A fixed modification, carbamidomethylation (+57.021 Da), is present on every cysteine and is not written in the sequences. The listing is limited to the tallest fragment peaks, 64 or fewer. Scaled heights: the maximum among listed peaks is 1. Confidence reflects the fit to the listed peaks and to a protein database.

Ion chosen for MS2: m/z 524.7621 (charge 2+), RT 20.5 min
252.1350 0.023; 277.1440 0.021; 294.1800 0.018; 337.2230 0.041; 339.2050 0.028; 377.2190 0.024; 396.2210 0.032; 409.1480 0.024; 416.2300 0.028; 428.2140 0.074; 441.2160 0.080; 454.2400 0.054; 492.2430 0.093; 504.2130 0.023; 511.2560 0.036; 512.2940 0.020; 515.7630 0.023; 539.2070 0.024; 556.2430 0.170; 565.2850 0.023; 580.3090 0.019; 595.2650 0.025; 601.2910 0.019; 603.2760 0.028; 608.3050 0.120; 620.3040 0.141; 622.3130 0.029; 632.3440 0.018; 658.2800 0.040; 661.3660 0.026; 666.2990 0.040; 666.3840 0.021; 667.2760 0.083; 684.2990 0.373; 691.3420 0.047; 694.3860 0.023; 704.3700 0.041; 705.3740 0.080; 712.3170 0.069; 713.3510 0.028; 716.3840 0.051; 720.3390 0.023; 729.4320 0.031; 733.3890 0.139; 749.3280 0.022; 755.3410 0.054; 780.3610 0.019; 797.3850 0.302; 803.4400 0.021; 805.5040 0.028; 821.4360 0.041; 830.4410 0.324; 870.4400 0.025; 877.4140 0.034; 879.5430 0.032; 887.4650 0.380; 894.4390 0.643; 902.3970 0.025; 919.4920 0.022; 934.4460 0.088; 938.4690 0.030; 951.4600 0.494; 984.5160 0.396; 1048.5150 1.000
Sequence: PGPLQDM(ox)FK
Confidence: 99%
Calculated mass: 1047.5059 Da
Precursor mass error: +3.6 ppm
Share of listed intensity explained: 77%
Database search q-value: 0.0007
Measured neutral mass: 1047.510 Da
Peptide ends: one end was not made by the enzyme
Labelled peaks:
b3 252.1350
y2 294.1800
int PLQ 339.2050
y3-CH4SO 377.2190
int GPLQ 396.2210
y3 441.2160
y4-CH4SO 492.2430
int LQDM(ox) 504.2130
precursor-H2O++ 515.7630
y4-NH3 539.2070
y4 556.2430
a6 580.3090
b6 608.3050
y5-CH4SO 620.3040
y5-H2O 666.2990
y5-NH3 667.2760
y5 684.2990
b7-CH4SO 691.3420
y6-CH4SO 733.3890
b7 755.3410
y6-NH3 780.3610
y6 797.3850
y7-CH4SO 830.4410
y7-NH3 877.4140
y8-CH4SO 887.4650
y7 894.4390
b8 902.3970
y8-NH3 934.4460
y8 951.4600
precursor 1048.5150

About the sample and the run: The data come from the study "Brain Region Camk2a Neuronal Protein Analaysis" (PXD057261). Sample: Mus musculus. Sample conditions: extract: BONCAT-labelled protein enrichment (DBCO beads). Proteins were subjected to digestion with trypsin. These spectra were measured on timsTOF Pro.